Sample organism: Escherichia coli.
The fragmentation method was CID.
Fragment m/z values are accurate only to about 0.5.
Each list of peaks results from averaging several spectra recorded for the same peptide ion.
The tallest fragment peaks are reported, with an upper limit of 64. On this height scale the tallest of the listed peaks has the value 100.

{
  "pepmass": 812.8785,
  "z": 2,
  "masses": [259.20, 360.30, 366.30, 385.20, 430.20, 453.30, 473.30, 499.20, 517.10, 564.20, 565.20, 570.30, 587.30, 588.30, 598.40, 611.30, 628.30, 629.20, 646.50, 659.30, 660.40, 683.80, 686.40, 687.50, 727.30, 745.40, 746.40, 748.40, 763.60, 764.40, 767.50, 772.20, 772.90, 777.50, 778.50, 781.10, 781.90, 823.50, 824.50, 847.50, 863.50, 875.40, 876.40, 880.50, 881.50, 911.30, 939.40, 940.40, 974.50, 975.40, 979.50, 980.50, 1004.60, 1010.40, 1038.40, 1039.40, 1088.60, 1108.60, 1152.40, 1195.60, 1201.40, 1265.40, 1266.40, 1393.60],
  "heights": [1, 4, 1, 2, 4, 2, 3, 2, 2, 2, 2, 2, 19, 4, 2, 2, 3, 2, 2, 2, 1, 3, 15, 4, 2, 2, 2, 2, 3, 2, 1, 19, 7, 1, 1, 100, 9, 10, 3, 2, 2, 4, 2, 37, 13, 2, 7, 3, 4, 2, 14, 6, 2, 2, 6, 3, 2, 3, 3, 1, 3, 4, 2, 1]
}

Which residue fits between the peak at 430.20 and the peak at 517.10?
For a gap of 86.90, the match is serine (S), with residue mass 87.03.

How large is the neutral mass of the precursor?
1623.742 Da, which is the difference m/z − 1.00728 multiplied by 2.

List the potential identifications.
Q(-17.03)M(+15.99)GNSEVGHVNLGAGR
Estimated confidence: 0.99

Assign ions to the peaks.
y4+ (360.30); b4+ (430.20); y5+ (473.30); b5-H2O+ (499.20); b5+ (517.10); y6-NH3+ (570.30); y6+ (587.30); y6+ iso1 (588.30); y12++ (598.40); b6-H2O+ (628.30); y14++ (683.80); y7+ (686.40); y7+ iso1 (687.50); y8+ (823.50); y8+ iso1 (824.50); y9+ (880.50); y9+ iso1 (881.50); b9+ (939.40); b9+ iso1 (940.40); y10+ (979.50); y10+ iso1 (980.50); b10+ (1038.40); b10+ iso1 (1039.40); y11+ (1108.60); b11+ (1152.40); b14+ (1393.60)

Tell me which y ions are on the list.
y4, y5, y6, y7, y8, y9, y10, y11, y12 and y14.

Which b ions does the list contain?
b4, b5, b9, b10, b11 and b14.